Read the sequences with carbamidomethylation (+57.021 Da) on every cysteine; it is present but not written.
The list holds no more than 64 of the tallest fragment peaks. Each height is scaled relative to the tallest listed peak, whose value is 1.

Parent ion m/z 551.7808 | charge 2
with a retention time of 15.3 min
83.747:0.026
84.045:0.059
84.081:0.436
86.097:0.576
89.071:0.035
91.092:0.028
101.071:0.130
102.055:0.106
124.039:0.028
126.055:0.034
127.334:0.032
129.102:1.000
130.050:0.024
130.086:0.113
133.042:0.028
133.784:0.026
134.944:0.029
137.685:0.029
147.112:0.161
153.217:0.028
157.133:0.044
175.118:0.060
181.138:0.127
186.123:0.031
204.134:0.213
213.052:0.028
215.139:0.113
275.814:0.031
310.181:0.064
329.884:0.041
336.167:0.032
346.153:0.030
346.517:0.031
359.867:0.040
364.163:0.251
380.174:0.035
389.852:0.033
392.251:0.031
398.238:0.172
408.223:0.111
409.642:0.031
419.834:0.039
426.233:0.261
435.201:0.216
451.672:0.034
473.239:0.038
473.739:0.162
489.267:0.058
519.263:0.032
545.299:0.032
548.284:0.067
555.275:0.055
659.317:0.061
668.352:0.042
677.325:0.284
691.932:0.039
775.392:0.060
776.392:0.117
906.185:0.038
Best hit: [-17.0265]-QSKVELACGK (prob. 99%)
Theoretical neutral mass: 1101.5488 Da
Mass error: -1.6 ppm
Bond coverage: 7 of 9
Protein's organism: Homo sapiens
Observed mass: 1101.547 Da
Identified fragments:
| m/z | ion |
|---|---|
| 84.045 | a1 |
| 84.081 | imm(K-NH3) |
| 86.097 | imm(L/I) |
| 101.071 | imm(Q) |
| 102.055 | imm(E) |
| 129.102 | y1-H2O |
| 130.086 | y1-NH3 |
| 133.042 | imm(C(cam)) |
| 147.112 | y1 |
| 186.123 | y2-H2O |
| 204.134 | y2 |
| 346.153 | y3-H2O |
| 364.163 | y3 |
| 398.238 | a4 |
| 408.223 | b4-H2O |
| 426.233 | b4 |
| 435.201 | y4 |
| 548.284 | y5 |
| 555.275 | b5 |
| 659.317 | y6-H2O |
| 668.352 | b6 |
| 677.325 | y6 |
| 776.392 | y7 |

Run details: Origin (species): Homo sapiens. Experimental condition: strain: MDA-MB-231; material: conditioned medium (secretome); method: SILAC, Q Exactive. Enzymatic digestion was performed using trypsin. Fragmentation used: HCD.